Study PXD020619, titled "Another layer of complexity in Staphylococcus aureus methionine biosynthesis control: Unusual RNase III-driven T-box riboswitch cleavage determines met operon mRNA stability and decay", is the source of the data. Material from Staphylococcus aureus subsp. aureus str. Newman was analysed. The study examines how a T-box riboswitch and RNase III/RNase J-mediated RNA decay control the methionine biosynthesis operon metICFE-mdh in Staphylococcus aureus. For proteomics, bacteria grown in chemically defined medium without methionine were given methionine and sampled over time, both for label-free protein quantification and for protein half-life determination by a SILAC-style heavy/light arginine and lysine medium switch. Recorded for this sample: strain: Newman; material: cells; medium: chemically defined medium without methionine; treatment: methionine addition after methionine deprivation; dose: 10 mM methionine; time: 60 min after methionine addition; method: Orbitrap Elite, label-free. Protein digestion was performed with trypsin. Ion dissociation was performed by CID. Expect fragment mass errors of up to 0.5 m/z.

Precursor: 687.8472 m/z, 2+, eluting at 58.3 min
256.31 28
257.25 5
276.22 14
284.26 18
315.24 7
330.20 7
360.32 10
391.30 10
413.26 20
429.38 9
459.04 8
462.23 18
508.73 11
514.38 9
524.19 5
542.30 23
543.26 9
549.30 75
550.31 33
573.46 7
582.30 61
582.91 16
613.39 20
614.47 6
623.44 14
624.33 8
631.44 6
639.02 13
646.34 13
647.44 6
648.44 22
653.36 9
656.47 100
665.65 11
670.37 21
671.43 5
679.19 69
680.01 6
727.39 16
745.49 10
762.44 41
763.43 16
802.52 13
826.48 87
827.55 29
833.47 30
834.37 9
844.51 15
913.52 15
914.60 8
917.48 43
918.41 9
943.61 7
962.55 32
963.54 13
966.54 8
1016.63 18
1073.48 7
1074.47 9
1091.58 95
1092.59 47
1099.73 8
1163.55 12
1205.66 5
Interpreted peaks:
y2 +TR	276.22
y3 +D	391.30
y4 +A	462.23
y5 +S	549.30
y6 +V	648.44
y7 +N	762.44
y8 +A	833.47
y9 +E	962.55
y10 +E	1091.58
b2 +[Carbamidomethyl]-IL	284.26
b3 +E	413.26
b4 +E	542.30
b5 +A	613.39
b6 +N	727.39
b7 +V	826.48
b8 +S	913.52
b10 +AD	1099.73
y6-NH3	631.44
y10-H2O	1073.48
b4-H2O	524.19
b9-H2O	966.54
a2	256.31
a4	514.38
parent-H2O++	679.19
b4 M+1	543.26
y5 M+1	550.31
b5 M+1	614.47
y7 M+1	763.43
b7 M+1	827.55
y8 M+1	834.37
b8 M+1	914.60
y9 M+1	963.54
y10 M+1	1092.59
Sequences that fit:
1) [Carbamidomethyl]-ILEEANVSADTR: 0.65
2) none of these: 0.35
Observed mass: 1373.680 Da